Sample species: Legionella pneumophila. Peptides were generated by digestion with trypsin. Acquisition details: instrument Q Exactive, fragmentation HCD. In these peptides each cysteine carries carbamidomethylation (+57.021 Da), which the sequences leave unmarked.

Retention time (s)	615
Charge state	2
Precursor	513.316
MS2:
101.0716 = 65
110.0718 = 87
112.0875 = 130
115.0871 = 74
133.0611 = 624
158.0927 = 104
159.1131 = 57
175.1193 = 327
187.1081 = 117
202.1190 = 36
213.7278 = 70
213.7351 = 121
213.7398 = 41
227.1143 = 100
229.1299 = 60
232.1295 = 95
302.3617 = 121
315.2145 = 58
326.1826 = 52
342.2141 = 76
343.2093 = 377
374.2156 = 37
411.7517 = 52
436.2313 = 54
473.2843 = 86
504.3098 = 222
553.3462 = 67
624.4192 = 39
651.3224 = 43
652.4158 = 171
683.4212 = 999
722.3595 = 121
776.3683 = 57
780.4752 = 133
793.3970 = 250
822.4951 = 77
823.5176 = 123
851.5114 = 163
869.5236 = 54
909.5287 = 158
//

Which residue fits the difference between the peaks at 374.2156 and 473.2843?
The gap is 99.0687, which matches valine (V), residue mass 99.0684.

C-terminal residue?
Residue: arginine (R).

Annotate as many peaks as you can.
ion	m/z
y1	175.1193
y3	374.2156
y4	473.2843
y6	683.4212
y6(2+)	342.2141
b2	187.1081
b3	343.2093
b5	553.3462
b6	652.4158
b7	780.4752
b8	851.5114
y1-NH3	158.0927
y2-NH3	229.1299
y7-NH3	822.4951
y7-NH3(2+)	411.7517
y8-NH3	909.5287
b3-NH3	326.1826
a2	159.1131
a3	315.2145
a6	624.4192
a8	823.5176
p-H2O(2+)	504.3098
immonium Q	101.0716
immonium R-NH3	112.0875

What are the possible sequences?
VSRPIVQAR [near certain]

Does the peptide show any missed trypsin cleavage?
Missed cleavages: none.